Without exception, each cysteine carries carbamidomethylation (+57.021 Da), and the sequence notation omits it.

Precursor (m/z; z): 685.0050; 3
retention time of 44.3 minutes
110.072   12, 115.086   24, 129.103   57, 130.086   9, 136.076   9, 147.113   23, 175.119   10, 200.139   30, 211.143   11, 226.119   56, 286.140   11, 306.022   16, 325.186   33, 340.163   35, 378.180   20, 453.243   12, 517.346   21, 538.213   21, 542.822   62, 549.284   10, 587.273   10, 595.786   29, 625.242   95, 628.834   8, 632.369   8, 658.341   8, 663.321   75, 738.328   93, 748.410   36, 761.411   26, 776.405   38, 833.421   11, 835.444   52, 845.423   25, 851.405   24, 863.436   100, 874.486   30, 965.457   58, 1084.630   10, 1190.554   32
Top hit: GRYTANLSPQNLISCCAK, high, 99%
PTMs: only the fixed ones
Matched intensity: 76%
Bond coverage: 10 of 17
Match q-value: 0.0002
From protein: Tubulointerstitial nephritis antigen (TINAG, Q9UJW2)
Residues: 262-279
Organism: Homo sapiens
What each peak is: y1-H2O (129.103) | y1-NH3 (130.086) | imm Y (136.076) | y1 (147.113) | y2-H2O (200.139) | internal PQ (226.119) | internal PQN (340.163) | y3 (378.180) | internal PQNL (453.243) | y4 (538.213) | y10-NH3++ (587.273) | y10++ (595.786) | y5 (625.242) | b12++ (658.341) | b6 (663.321) | y6 (738.328) | a7 (748.410) | b7 (776.405) | a8 (835.444) | b8-H2O (845.423) | y7 (851.405) | b8 (863.436) | y8 (965.457) | y10 (1190.554)

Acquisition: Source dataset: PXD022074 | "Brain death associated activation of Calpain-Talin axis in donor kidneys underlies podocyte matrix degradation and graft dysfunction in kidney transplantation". The specimen is from Homo sapiens. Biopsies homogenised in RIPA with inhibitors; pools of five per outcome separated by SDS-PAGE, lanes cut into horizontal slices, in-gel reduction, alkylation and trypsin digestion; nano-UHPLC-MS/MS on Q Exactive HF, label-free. Sample details: run type: fraction series; material: kidney cortex biopsy, pooled; fraction: gel slice 13. Protease: trypsin. The instrument in this experiment was Q Exactive HF.